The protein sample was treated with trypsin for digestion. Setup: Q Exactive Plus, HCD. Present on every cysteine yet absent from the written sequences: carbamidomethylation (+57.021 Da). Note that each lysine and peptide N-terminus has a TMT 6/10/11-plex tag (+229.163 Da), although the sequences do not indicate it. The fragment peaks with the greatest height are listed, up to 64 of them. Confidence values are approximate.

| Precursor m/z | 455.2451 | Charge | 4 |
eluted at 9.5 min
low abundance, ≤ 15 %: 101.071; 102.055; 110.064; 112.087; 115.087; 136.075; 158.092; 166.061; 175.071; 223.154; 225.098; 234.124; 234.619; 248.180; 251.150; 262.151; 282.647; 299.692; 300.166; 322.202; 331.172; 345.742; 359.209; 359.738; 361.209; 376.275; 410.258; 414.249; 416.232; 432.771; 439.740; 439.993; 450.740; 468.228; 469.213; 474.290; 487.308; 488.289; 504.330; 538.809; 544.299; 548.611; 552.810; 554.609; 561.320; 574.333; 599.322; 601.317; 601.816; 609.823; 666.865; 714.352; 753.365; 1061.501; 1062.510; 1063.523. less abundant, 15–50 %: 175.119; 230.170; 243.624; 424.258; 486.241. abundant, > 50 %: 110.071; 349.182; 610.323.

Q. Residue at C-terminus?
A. R (arginine).

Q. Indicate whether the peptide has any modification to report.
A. No, none.

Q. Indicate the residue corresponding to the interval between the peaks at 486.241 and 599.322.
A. Gap 113.081: leucine or isoleucine (L/I), residue mass 113.084.

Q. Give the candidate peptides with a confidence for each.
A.
1) MKEQEDLHSSR, near certain, 99%

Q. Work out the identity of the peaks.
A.
101.071,imm. Q
102.055,imm. E
110.071,imm. H
112.087,imm. R-NH3
158.092,y1-NH3+
175.071,int. SS
175.119,y1+
223.154,int. LH-CO
225.098,int. HS
230.170,tag ion
234.619,y4-H2O++
243.624,y4++
251.150,int. LH
262.151,y2+
300.166,y5++
331.172,y3-H2O+
349.182,y3+
359.738,b2++
361.209,b1+
424.258,b3++
450.740,precursor-H2O++++
468.228,y4-H2O+
469.213,y4-NH3+
486.241,y4+
487.308,int. KE
488.289,b4++
544.299,b5-NH3++
552.810,b5++
599.322,y5+
601.317,b6-H2O++
601.816,b6-H2O++ isotope
610.323,b6++
666.865,b7++
714.352,y6+

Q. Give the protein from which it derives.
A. ADP-ribosylation factor GTPase-activating protein 3 (ARFGAP3, A0A8V0YLF1), residues 303 to 313.

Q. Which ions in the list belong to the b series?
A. b1, b2, b3, b4, b5, b6 and b7.

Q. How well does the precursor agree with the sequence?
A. That is an error of +0.3 ppm, since the calculated m/z is 455.2450.

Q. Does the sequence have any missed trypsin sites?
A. Number missed: 1, directly after K2.